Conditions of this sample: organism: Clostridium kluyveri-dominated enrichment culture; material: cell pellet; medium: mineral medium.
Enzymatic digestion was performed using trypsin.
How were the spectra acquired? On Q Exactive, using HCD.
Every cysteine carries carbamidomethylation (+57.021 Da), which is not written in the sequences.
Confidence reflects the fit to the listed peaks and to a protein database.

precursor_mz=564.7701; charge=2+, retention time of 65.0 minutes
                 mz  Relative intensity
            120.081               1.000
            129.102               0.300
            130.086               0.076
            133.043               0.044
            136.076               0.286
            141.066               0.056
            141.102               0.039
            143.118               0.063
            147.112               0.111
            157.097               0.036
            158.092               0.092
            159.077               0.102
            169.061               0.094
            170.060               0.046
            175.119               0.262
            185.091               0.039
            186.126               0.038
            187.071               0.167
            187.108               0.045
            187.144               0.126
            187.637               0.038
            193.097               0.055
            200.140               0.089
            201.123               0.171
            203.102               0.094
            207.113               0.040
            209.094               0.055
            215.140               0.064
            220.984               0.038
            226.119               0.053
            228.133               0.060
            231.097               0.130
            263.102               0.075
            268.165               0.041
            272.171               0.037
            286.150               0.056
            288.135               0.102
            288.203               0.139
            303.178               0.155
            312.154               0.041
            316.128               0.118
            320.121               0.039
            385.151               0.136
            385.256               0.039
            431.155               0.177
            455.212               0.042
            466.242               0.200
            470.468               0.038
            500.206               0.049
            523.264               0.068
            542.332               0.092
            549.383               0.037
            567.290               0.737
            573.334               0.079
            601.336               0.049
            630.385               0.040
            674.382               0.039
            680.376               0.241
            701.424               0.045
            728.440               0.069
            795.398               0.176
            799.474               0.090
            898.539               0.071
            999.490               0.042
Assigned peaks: 120.081 -> imm(F); 136.076 -> imm(Y); 158.092 -> y1-NH3; 159.077 -> a2; 169.061 -> b2-H2O; 175.119 -> y1; 187.071 -> b2; 187.144 -> internal-IT-CO; 215.140 -> internal-IT; 263.102 -> internal-FD; 286.150 -> y3-NH3; 303.178 -> y3; 316.128 -> b3-H2O; 431.155 -> b4-H2O; 466.242 -> y4; 567.290 -> y5; 680.376 -> y6; 795.398 -> y7; 999.490 -> y9
Leading candidate: EGFDITYGAR (confidence 99%)
Calculated monoisotopic mass: 1127.5247 Da | Precursor mass error: +0.8 ppm | Matched intensity: 57% | Bonds covered: 8 of 9 | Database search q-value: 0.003